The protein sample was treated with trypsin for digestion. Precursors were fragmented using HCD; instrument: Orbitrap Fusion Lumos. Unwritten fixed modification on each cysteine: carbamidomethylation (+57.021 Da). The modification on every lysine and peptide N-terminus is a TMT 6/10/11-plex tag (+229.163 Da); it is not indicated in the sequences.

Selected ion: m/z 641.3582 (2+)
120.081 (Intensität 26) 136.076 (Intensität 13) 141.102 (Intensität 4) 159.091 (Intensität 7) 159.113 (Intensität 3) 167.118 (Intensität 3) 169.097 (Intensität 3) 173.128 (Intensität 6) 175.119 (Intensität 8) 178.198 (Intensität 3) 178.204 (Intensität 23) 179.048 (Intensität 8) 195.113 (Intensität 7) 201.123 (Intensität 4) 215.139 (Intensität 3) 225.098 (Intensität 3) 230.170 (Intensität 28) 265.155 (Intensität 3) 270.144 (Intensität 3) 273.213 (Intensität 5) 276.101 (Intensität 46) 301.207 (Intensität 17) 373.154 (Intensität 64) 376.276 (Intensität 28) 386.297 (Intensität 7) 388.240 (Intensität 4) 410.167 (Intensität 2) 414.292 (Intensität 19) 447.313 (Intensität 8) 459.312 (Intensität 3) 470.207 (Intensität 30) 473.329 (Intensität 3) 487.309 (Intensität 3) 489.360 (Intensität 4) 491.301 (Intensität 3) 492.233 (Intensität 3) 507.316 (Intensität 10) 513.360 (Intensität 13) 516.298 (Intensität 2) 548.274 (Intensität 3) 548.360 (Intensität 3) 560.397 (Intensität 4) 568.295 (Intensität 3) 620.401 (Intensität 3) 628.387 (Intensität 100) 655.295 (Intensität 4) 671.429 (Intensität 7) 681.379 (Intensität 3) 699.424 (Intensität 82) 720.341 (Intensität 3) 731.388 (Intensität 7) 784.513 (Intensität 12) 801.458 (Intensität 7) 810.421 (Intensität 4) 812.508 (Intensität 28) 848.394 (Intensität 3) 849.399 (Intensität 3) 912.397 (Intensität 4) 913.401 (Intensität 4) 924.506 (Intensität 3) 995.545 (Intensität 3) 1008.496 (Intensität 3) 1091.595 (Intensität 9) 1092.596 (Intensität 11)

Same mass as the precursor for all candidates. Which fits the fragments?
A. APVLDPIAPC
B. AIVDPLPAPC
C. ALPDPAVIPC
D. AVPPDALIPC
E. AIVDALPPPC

E, sequence AIVDALPPPC.

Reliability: 99%
Ion assignments: 167.12 is PP-CO internal, 179.05 is y1, 195.11 is PP internal, 230.17 is intact tag, 273.21 is a1, 276.10 is y2, 301.21 is b1, 373.15 is y3, 386.30 is a2, 414.29 is b2, 470.21 is y4, 513.36 is b3, 628.39 is b4, 671.43 is a5, 699.42 is b5, 784.51 is a6, 812.51 is b6